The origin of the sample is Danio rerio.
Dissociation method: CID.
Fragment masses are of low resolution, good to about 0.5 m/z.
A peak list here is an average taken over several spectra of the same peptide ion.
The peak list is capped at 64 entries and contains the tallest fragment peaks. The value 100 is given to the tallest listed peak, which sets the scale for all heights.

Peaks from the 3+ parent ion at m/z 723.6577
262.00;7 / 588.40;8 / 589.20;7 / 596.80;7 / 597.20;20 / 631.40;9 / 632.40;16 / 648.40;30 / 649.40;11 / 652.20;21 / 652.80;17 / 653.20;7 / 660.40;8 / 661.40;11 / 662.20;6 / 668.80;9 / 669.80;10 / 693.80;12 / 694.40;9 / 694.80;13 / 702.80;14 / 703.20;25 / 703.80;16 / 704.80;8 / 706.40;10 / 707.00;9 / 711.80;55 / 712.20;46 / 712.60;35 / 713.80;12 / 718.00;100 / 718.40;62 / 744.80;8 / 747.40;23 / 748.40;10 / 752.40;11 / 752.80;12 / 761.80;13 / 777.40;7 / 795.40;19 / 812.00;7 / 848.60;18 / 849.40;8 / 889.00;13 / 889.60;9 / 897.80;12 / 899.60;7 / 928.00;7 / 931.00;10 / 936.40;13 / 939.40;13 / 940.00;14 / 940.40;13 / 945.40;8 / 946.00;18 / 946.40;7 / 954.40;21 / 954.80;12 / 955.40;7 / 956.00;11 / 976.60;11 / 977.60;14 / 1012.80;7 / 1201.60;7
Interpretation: SGFTGTHC[Carbamidomethyl]ETDQTVC[Carbamidomethyl]LIDK [confident, 99%]
Mods: carbamidomethylation on C8 and carbamidomethylation on C15; Calculated mass: 2167.9514 Da; Cleavages seen: 7 of 18; Order not fixed by the main ion series: S1-F3, T4-E9, T10-D11, C15-I17, D18-K19
Peak identities:
prec-H2O+++ 718.00
b13++ 711.80
y5 648.40
y6 747.40
b17++ 954.40
y7 848.60
b9 977.60
b14++ 761.80
y16++ 939.40
y15++ or b16-H2O++ 889.00
y8 976.60
b12++ or y11++ 661.40
b14-H2O++ 752.40
y5 iso1 649.40
y6 iso1 748.40
y5-NH3 631.40
a7 660.40
y7 iso1 849.40
y10++ 596.80